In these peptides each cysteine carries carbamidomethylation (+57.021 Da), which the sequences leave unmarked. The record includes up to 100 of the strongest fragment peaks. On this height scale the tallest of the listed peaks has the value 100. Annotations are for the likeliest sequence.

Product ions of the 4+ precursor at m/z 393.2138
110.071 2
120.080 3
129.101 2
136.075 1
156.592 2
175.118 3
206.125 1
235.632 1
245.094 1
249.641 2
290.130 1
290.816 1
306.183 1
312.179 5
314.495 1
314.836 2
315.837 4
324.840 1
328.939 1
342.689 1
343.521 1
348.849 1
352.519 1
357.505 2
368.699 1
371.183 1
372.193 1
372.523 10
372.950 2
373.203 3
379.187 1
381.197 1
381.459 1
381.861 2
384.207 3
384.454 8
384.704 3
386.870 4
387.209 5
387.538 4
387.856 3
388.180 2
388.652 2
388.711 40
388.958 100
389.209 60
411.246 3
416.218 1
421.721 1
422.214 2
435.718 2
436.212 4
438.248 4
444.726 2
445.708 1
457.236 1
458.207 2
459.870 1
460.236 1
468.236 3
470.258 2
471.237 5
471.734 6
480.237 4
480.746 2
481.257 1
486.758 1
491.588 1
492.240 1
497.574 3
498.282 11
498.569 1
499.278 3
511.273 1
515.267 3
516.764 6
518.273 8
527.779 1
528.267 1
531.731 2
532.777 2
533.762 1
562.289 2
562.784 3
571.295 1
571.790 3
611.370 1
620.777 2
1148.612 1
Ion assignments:
175.12	y1
312.18	y2
156.59	y2++
411.25	y3
206.13	y3++
498.28	y4
249.64	y4++
611.37	y5
306.18	y5++
438.25	y11+++
328.94	y11++++
481.26	y12+++
444.73	b7++
480.24	b8++
387.21	b10+++
435.72	b7-H2O++
436.21	b7-NH3++
471.24	b8-H2O++
471.73	b8-NH3++
527.78	b9-H2O++
528.27	b9-NH3++
571.30	b10-H2O++
571.79	b10-NH3++
388.71	p-H2O++++
388.96	p-NH3++++
381.20	RSH internal
110.07	immonium H
389.21	p-NH3++++ M+1
Suggested sequence: QEHLRSHALSVHR
Assignment confidence: 0.99
Theoretical neutral mass: 1568.8284 Da; Matched intensity: 67%; Measured neutral mass: 1568.826 Da; Residues whose order the peaks leave open: H3-H7

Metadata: The sample: run type: standard. MS2 fragmentation method: HCD. Sample: chemically synthesised peptides.